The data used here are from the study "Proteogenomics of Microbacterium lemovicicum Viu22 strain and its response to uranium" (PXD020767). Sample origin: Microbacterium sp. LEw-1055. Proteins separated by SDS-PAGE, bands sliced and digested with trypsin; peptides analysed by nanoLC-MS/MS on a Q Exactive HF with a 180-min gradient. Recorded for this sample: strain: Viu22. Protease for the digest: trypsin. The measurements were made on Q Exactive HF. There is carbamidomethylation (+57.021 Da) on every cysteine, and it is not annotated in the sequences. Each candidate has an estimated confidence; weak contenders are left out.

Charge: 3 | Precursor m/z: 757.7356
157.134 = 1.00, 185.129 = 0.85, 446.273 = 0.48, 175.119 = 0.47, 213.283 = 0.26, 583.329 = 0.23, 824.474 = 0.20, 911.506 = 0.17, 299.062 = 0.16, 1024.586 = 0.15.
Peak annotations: 157.134 (a2), 185.129 (b2), 446.273 (y4), 175.119 (y1), 583.329 (y5), 824.474 (y8), 911.506 (y9), 1024.586 (y10)
Best candidate: LAENGTVYRNELSGALHGLTR
Probability: 90%
Not ruled out: none
Mass error: +3.6 ppm | Bond coverage: 7 of 20 | Observed mass: 2270.185 Da